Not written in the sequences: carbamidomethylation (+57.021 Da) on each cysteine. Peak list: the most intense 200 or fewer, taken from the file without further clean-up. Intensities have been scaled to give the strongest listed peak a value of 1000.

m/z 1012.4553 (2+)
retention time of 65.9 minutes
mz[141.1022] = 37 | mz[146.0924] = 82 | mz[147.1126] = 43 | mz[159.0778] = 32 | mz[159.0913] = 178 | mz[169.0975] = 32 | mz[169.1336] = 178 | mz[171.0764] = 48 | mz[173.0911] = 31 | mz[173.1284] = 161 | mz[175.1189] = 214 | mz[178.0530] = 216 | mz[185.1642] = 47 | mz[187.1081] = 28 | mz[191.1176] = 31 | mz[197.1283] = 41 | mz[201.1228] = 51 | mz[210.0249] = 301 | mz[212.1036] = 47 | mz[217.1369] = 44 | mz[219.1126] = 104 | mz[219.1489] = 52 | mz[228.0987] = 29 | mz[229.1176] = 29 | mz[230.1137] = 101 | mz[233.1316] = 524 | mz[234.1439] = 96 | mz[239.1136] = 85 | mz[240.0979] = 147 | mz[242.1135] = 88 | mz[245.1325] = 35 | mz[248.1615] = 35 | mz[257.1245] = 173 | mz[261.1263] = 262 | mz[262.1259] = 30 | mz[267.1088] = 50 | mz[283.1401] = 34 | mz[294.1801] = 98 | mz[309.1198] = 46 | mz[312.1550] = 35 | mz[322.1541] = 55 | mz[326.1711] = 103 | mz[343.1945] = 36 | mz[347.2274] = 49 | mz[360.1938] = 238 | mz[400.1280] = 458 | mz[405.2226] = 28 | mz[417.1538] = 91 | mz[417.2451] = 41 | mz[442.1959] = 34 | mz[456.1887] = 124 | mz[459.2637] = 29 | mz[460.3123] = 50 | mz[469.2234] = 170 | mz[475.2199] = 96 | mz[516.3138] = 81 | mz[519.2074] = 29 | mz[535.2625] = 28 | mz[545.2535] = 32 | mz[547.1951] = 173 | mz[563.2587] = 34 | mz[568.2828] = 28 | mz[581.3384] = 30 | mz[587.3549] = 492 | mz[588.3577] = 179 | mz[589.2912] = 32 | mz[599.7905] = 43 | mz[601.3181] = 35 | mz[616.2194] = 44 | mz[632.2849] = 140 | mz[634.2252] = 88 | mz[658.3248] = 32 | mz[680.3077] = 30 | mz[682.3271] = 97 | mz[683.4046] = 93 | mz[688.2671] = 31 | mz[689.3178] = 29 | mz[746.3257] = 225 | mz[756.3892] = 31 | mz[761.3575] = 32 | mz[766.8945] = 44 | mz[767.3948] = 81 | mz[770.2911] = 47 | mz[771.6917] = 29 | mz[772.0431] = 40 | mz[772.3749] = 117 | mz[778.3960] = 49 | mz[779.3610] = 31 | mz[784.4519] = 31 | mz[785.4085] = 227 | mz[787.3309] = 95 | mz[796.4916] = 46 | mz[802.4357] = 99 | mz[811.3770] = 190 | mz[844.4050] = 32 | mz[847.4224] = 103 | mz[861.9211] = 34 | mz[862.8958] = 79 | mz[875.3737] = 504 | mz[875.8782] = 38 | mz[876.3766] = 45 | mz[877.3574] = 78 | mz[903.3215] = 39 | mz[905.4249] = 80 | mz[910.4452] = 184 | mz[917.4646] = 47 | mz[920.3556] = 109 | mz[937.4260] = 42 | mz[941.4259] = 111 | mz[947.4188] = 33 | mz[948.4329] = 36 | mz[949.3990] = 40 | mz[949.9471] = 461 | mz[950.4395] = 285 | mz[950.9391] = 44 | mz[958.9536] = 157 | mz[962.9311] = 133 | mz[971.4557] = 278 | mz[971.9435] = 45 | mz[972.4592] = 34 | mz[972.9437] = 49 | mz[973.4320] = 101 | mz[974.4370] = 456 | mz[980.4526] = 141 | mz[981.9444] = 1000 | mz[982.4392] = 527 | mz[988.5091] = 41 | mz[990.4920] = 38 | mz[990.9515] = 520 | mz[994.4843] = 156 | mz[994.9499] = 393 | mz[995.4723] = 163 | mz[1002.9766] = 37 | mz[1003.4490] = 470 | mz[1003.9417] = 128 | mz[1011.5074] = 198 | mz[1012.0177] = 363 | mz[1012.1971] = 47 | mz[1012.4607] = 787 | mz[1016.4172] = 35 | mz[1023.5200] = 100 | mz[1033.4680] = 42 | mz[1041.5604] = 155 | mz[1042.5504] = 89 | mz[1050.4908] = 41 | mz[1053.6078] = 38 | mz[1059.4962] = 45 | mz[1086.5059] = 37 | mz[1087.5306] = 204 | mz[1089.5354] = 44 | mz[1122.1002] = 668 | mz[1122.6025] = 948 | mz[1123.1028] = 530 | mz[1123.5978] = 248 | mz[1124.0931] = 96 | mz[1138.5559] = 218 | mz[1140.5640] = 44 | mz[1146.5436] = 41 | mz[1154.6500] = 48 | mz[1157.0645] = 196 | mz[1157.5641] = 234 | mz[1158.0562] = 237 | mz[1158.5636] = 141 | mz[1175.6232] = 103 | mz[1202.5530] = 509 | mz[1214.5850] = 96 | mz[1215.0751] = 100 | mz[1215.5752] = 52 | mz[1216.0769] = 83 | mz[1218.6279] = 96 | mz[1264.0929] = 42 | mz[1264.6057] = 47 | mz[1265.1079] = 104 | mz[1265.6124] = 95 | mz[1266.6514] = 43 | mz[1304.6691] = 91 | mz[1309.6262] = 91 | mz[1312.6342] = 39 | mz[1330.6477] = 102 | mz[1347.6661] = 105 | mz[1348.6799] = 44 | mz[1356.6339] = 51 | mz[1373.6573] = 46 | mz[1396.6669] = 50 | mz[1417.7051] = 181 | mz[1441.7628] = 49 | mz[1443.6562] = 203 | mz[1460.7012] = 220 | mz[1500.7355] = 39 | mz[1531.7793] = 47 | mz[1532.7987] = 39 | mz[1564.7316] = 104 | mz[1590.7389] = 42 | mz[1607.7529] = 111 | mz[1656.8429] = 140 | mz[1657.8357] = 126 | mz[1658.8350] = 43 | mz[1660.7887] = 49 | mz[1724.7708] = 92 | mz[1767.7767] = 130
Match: QQCFSK(+43.01)DIVENYFM(+15.99)R
Confidence: 90%
Also possible: n/a
Theoretical neutral mass: 2022.8928 Da
Cleavages seen: 14 of 14
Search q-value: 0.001
Protein match: Transcription intermediary factor 1-beta (TRIM28, Q13263)
Location: 122-136
Species: Homo sapiens
Neutral mass: 2022.896 Da
Fragment ions:
y1 175.1189
b2-H2O 239.1136
b2-NH3 240.0979
b2 257.1245
y2 322.1541
b3-NH3 400.1280
y3-CH4SO 405.2226
b3 417.1538
y3 469.2234
y8-H2O^2 535.2625
b4-NH3 547.1951
y4 632.2849
b5-NH3 634.2252
y5-CH4SO 682.3271
y5 746.3257
y6-CH4SO 811.3770
y6 875.3737
y6 M+1 876.3766
y7-CH4SO 910.4452
b7-NH3 920.3556
y14^2 948.4329
y7 974.4370
prec-CH4SO^2 980.4526
prec-H2O^2 1003.4490
prec^2 1012.4607
y8-CH4SO 1023.5200
y8 1087.5306
y9-CH4SO 1138.5559
y9 1202.5530
y10-NH3 1356.6339
y10 1373.6573
y11-NH3 1443.6562
y11 1460.7012
y12-NH3 1590.7389
y12 1607.7529
y13 1767.7767

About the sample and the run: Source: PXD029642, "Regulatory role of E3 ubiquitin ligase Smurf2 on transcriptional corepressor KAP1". Organism of origin: Homo sapiens. The study asks how the E3 ubiquitin ligase SMURF2 binds, ubiquitinates and regulates the transcriptional corepressor KAP1. FLAG-KAP1 was co-expressed in HEK293T cells with wild-type SMURF2, catalytically inactive SMURF2 (CG) or an empty MYC vector. FLAG-KAP1 complexes were immunoprecipitated and analysed by mass spectrometry to define the KAP1 interactome and its ubiquitination. Recorded for this sample: strain: HEK293T; material: cells; genotype: FLAG-KAP1 overexpression. Digestion protease: trypsin. The measurements used Q Exactive as the mass spectrometer and HCD for fragmentation.